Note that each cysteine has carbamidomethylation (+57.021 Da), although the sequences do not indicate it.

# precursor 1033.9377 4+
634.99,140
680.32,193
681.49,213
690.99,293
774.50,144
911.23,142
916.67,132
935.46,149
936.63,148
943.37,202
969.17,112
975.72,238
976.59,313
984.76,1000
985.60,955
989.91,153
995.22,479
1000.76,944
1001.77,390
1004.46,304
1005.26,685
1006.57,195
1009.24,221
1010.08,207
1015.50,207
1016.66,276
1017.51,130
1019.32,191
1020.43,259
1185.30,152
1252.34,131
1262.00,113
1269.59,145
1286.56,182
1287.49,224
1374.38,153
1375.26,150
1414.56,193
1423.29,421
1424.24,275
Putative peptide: NIQQDNSEAGTQPQVQTDGQQTSQS(+79.97)PPS(+79.97)PELTSEESK selected as M+2 [tentative]; else NIQQDNSEAGTQPQVQTDGQQTS(+79.97)QSPPS(+79.97)PELTSEESK selected as M+2 [speculative]
Same sequence; the site is what is uncertain.
Observed mass: 4131.722 Da (M+2 peak)
Annotation (top candidate):
634.99,140 ?
680.32,193 y6
681.49,213 ?
690.99,293 y12^2
774.50,144 y13^2
911.23,142 ?
916.67,132 ?
935.46,149 ?
936.63,148 ?
943.37,202 ?
969.17,112 b18-18^2
975.72,238 ?
976.59,313 ?
984.76,1000 ?
985.60,955 ?
989.91,153 ?
995.22,479 ?
1000.76,944 ?
1001.77,390 ?
1004.46,304 ?
1005.26,685 ?
1006.57,195 b19^2
1009.24,221 p-98^4
1010.08,207 ?
1015.50,207 ?
1016.66,276 ?
1017.51,130 ?
1019.32,191 y9
1020.43,259 ?
1185.30,152 b22^2
1252.34,131 ?
1262.00,113 ?
1269.59,145 b12-17
1286.56,182 b12
1287.49,224 ?
1374.38,153 y25-98^2 or y24^2
1375.26,150 ?
1414.56,193 ?
1423.29,421 y25^2
1424.24,275 ?

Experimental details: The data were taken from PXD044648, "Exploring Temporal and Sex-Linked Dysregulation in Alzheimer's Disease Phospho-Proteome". Source organism: Mus musculus. Hippocampus lysed in 2% SDS with protease/phosphatase inhibitors, FASP digestion with LysC/trypsin, C18 desalting, TiO2 phosphopeptide enrichment; 300 ng injected, randomized; NanoAcquity UPLC with Orbitrap Elite LC-MS/MS. Sample details: material: hippocampus; time: 9 months of age; extract: TiO2-enriched phosphopeptides. The proteins had been digested by trypsin. Spectra were acquired by CID fragmentation; the instrument was LTQ Orbitrap Elite. The fragment scans are low resolution (about ±0.5 m/z).